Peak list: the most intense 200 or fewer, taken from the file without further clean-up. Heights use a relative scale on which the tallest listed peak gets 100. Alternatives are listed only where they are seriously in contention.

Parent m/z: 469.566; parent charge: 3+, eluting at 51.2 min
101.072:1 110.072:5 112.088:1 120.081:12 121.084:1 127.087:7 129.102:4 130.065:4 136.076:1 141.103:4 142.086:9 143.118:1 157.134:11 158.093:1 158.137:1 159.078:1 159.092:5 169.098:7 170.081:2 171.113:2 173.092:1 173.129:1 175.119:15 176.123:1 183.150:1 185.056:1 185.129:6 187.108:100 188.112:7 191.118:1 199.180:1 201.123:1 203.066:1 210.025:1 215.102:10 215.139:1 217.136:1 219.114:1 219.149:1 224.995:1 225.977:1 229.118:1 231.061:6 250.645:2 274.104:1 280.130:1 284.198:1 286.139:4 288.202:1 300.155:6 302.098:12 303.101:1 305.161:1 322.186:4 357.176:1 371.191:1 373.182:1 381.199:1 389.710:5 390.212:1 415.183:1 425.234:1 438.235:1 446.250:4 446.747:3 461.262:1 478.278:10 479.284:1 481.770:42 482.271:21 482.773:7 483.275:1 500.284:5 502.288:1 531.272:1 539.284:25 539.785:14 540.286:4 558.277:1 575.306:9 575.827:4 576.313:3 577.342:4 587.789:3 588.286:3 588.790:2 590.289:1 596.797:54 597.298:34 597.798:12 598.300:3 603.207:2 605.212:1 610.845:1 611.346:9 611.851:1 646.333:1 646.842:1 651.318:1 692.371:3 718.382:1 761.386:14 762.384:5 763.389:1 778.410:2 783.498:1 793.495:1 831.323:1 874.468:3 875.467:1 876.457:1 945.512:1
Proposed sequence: DVDDALWNRFR
Certainty: secure
Elemental formula: C62H91N19O19 | Explained intensity: 78% | Bond coverage: 8 of 10 | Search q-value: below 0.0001 | Protein: ATPase involved in DNA repair (FRAAL0957, Q0RS42) | Protein positions: 276-286 | Organism: Frankia alni
Labelled peaks: 187.11 -> a2, 596.80 -> y9^2, 481.77 -> y7^2, 597.30 -> y9^2+i, 539.28 -> y8^2, 482.27 -> y7^2+i, 175.12 -> y1, 539.79 -> y8^2+i, 761.39 -> y5-NH3, 597.80 -> y9^2+2i, 120.08 -> F immonium, 302.10 -> DDA internal, 157.13 -> AL-CO internal, 215.10 -> b2, 575.31 -> y4-NH3, 188.11 -> a2+i, 482.77 -> y7^2+2i, 185.13 -> AL internal, 231.06 -> DD internal, 300.16 -> DAL internal, 762.38 -> y5-NH3+i, 159.09 -> W immonium, 389.71 -> y5^2, 322.19 -> y2, 540.29 -> y8^2+2i, 446.25 -> y6^2, 588.29 -> y9-NH3^2, 576.31 -> y4-NH3+i, 598.30 -> y9^2+3i, 587.79 -> y9-H2O^2, 874.47 -> y6-NH3, 778.41 -> y5, 588.79 -> y9-NH3^2+i, 461.26 -> y3-NH3, 203.07 -> DD-CO internal, 390.21 -> y5^2+i, 158.09 -> y1-NH3, 305.16 -> y2-NH3, 303.10 -> DDA internal+i, 646.33 -> y10^2, 763.39 -> y5-NH3+2i, 158.14 -> AL-CO internal+i, 112.09 -> R-NH3 immonium, 415.18 -> DDAL internal, 945.51 -> y7-NH3, 483.28 -> y7^2+3i, 176.12 -> y1+i, 875.47 -> y6-NH3+i, 381.20 -> y5-NH3^2, 121.08 -> F immonium+i

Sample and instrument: The sample comes from Frankia alni ACN14a. Protein digestion was performed with trypsin. Run on Q Exactive.